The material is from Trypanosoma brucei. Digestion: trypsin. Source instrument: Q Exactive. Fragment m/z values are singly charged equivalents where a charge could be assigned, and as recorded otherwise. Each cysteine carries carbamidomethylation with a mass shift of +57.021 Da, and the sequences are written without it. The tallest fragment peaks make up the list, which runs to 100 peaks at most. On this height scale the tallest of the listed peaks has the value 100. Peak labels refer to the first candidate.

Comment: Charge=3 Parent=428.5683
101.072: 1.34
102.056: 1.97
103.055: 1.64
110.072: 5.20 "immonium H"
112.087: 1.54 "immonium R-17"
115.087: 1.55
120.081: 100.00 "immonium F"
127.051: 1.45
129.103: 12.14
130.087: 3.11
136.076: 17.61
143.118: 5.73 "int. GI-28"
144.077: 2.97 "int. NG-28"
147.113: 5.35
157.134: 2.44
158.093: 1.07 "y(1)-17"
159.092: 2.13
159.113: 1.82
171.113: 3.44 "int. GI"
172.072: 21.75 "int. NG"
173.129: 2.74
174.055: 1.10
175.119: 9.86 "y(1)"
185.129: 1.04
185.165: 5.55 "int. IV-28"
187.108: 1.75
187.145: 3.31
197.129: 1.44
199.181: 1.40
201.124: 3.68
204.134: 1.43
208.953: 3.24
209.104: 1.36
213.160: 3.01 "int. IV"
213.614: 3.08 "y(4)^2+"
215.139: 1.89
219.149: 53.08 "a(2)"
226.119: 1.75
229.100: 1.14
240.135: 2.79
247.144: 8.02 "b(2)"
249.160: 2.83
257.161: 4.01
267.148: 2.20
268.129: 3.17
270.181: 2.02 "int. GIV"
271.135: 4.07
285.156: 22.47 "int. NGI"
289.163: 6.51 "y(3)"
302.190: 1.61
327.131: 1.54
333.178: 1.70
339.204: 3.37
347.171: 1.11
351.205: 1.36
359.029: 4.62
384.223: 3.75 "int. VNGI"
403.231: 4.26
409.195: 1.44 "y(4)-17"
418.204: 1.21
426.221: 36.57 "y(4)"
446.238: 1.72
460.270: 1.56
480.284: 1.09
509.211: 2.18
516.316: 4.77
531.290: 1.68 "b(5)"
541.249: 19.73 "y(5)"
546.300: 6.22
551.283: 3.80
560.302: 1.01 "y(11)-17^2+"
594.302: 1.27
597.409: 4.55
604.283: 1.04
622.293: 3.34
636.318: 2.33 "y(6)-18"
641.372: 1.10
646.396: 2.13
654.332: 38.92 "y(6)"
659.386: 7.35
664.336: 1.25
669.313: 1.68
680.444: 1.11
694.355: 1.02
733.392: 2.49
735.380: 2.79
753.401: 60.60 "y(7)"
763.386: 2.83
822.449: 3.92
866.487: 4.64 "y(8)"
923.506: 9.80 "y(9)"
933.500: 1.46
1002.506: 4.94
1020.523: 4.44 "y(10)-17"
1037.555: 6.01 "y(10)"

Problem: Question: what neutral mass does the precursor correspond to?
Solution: That works out to 1282.683 Da: (m/z − 1.00728) × 3.

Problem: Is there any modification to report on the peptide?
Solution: No, there is none to report.

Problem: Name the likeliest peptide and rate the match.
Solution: FVNGIVLDHGGR
Confidence: 0.99

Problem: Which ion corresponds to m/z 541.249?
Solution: The ion at m/z 541.249 is y(5), corresponding to the last 5 residues (DHGGR), charge 1+.

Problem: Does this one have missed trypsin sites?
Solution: No.

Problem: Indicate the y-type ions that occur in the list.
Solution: y1, y3, y4, y5, y6, y7, y8, y9 and y10.